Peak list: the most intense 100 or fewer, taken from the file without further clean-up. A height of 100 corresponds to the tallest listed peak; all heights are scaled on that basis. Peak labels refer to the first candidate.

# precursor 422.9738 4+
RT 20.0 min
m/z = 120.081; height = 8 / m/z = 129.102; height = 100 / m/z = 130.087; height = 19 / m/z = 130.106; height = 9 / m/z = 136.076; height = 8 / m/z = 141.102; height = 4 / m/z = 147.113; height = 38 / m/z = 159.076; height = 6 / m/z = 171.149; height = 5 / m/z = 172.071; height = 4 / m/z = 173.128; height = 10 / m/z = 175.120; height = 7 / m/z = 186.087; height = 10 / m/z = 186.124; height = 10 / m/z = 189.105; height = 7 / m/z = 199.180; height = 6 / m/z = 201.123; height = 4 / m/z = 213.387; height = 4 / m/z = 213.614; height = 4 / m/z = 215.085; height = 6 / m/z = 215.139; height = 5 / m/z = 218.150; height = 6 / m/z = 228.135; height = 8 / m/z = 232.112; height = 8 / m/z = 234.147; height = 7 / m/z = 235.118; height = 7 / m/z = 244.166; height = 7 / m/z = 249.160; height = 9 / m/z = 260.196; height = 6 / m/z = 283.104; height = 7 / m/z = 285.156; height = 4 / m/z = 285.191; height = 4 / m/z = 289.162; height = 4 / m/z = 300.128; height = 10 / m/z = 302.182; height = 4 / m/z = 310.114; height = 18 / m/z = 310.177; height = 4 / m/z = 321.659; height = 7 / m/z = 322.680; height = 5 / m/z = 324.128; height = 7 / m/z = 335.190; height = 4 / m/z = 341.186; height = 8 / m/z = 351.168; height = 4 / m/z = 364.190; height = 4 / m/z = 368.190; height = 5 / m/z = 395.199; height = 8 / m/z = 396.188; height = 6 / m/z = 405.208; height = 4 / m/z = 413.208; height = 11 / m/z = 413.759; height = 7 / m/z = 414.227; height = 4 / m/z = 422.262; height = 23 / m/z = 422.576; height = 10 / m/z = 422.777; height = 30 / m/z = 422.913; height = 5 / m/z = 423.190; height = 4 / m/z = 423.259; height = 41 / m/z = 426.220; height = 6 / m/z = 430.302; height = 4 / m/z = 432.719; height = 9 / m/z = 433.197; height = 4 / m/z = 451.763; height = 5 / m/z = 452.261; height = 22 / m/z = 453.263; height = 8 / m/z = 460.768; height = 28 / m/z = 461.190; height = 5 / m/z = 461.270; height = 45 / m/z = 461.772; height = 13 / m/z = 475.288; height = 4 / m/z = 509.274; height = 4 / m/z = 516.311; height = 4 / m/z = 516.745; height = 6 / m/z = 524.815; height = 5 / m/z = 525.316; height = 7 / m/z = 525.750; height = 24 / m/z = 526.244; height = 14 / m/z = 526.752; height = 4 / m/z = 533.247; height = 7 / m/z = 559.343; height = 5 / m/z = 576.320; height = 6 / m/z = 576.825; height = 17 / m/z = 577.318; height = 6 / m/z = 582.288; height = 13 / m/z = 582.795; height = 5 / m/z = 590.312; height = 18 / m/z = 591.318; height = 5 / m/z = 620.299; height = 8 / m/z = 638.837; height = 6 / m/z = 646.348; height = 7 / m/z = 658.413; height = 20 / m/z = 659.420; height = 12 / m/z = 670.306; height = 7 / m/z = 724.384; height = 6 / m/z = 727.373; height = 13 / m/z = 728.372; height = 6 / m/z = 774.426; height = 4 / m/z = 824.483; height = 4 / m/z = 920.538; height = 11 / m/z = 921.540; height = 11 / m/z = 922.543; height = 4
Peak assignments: y1+ +K at 147.113 | y2+ +S at 234.147 | y3+ +T at 335.190 | y6+ +GPT at 590.312 | y7+ +H at 727.373 | y7++ at 364.190 | y8++ +H at 432.719 | y10++ +GE at 525.750 | y11++ +I at 582.288 | y12++ +L at 638.837 | y12+++ at 426.220 | b2+ +IN at 228.135 | b3+ +G at 285.156 | b4+ +Q at 413.208 | y1-H2O+ at 129.102 | y1-NH3+ at 130.087 | y10-H2O++ at 516.745 | b4-H2O+ at 395.199 | b4-NH3+ at 396.188 | b5-NH3+ at 509.274 | internal-NGQ at 300.128 | internal-GEH at 324.128 | internal-GEHH at 461.190 | y1-H2O+ M+1 at 130.106 | y11++ M+1 at 582.795 | y6+ M+1 at 591.318 | y7+ M+1 at 728.372
Sequence: INGQLIGEHHGPTTSK 0.99
Modifications: none; Chemical formula: C72H117N23O24; Calculated mass: 1687.8642 Da; Mass error: +1.1 ppm; Matched intensity: 35%; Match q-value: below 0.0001; Neutral mass: 1687.866 Da

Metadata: Species sampled: Maribacter sp. MAR_2009_72. Recorded for this sample: strain: MAR_2009_72 (DSM 29384); material: cells; medium: HaHa_100V with 0.3 g/L casamino acids; treatment: galactose; dose: 2 g/L; time: harvest at OD600 0.25. For digestion, trypsin was used. Instrument: Q Exactive HF, HCD.